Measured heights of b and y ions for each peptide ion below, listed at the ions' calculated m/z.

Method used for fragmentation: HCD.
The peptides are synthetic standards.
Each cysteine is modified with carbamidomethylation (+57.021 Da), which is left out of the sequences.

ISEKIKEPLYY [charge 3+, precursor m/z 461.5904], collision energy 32
m/z=182.081, ab=100, label=y1
m/z=201.123, ab=12, label=b2
m/z=330.166, ab=2, label=b3
m/z=345.145, ab=24, label=y2
m/z=414.745, ab=4, label=b7(2+)
m/z=458.261, ab=18, label=b4
m/z=463.271, ab=14, label=b8(2+)
m/z=519.813, ab=8, label=b9(2+)
m/z=527.303, ab=2, label=y8(2+)
m/z=555.281, ab=3, label=y4
m/z=571.345, ab=13, label=b5
m/z=601.345, ab=1, label=b10(2+)
m/z=635.340, ab=2, label=y10(2+)
m/z=699.440, ab=3, label=b6
m/z=828.483, ab=10, label=b7
m/z=925.535, ab=32, label=b8
m/z=1038.619, ab=2, label=b9
m/z=1053.598, ab=2, label=y8

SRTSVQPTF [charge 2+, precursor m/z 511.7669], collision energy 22
m/z=166.086, ab=12, label=y1
m/z=244.140, ab=1, label=b2
m/z=267.134, ab=3, label=y2
m/z=330.177, ab=6, label=b6(2+)
m/z=364.187, ab=58, label=y3
m/z=378.704, ab=8, label=b7(2+)
m/z=429.227, ab=24, label=b8(2+)
m/z=492.245, ab=4, label=y4
m/z=531.289, ab=10, label=b5
m/z=659.347, ab=100, label=b6
m/z=857.448, ab=15, label=b8

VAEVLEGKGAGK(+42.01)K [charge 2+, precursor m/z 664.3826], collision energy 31
m/z=147.113, ab=19, label=y1
m/z=171.113, ab=54, label=b2
m/z=300.155, ab=98, label=b3
m/z=317.218, ab=4, label=y2
m/z=374.240, ab=17, label=y3
m/z=399.224, ab=31, label=b4
m/z=445.277, ab=9, label=y4
m/z=465.274, ab=20, label=y9(2+)
m/z=502.298, ab=42, label=y5
m/z=512.308, ab=9, label=b5
m/z=514.809, ab=30, label=y10(2+)
m/z=579.330, ab=58, label=y11(2+)
m/z=614.848, ab=50, label=y12(2+)
m/z=630.393, ab=13, label=y6
m/z=641.350, ab=9, label=b6
m/z=687.415, ab=75, label=y7
m/z=816.457, ab=75, label=y8
m/z=929.541, ab=100, label=y9
m/z=954.525, ab=4, label=b10
m/z=1011.547, ab=7, label=b11
m/z=1028.610, ab=38, label=y10
m/z=1157.652, ab=33, label=y11
m/z=1228.690, ab=3, label=y12